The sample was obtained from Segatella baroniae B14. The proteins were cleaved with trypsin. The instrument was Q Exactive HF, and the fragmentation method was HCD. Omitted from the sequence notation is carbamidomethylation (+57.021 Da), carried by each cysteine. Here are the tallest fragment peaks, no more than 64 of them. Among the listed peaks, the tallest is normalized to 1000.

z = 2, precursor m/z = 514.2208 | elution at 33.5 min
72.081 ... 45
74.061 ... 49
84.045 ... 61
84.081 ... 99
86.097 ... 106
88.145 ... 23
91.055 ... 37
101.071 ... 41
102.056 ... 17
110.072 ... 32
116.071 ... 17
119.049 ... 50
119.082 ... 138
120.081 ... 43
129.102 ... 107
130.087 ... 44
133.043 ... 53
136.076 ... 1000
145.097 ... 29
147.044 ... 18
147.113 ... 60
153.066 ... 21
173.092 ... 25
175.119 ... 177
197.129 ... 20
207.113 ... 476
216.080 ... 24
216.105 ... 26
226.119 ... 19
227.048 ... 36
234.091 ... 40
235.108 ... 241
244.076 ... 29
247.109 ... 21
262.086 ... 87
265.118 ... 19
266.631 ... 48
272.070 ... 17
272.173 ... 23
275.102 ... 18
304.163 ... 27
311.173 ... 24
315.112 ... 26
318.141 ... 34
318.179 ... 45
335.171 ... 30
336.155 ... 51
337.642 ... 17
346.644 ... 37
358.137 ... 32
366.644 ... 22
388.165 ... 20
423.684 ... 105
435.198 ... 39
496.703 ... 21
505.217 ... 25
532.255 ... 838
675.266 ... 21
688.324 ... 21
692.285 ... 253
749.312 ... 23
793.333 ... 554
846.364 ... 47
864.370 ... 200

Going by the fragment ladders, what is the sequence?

A neutral mass of 1026.427 Da follows from the precursor at m/z 514.2208 with charge 2+.

We read the y series from the C-terminus, starting from water plus a proton (19.018):
y1 175.119: +156.101 = R
y2 304.163: +129.044 = E
y3 435.198: +131.035 = M
y4 532.255: +97.057 = P
y5 692.285: +160.030 = C(+57.02)
y6 793.333: +101.048 = T
y7 864.370: +71.037 = A
Step from the final y ion to the whole peptide (MH+): 163.06 = Y

Take a proton (1.007) as the start and read the b series from the N-terminus:
b2 235.108: +234.101 = perhaps A + Y, or F + S, or H + P (order unknown)
b3 336.155: +101.047 = T

The matching peptide is YATCPMER; 1026.426 Da is its calculated mass.

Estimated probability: 0.99
Annotation: 74.061 [immonium T], 84.045 [immonium E-H2O], 102.056 [immonium E], 133.043 [immonium C(cam)], 136.076 [immonium Y], 145.097 [int(AT-CO)], 173.092 [int(AT)], 175.119 [y1], 207.113 [a2], 234.091 [int(TC-CO)], 235.108 [b2], 244.076 [int(TC-H2O)], 262.086 [int(TC)], 266.631 [y4^2], 304.163 [y2], 336.155 [b3], 337.642 [y5-H2O^2], 346.644 [y5^2], 388.165 [y6-H2O^2], 423.684 [y7-H2O^2], 435.198 [y3], 505.217 [precursor-H2O^2], 532.255 [y4], 675.266 [y5-NH3], 692.285 [y5], 793.333 [y6], 846.364 [y7-H2O], 864.370 [y7]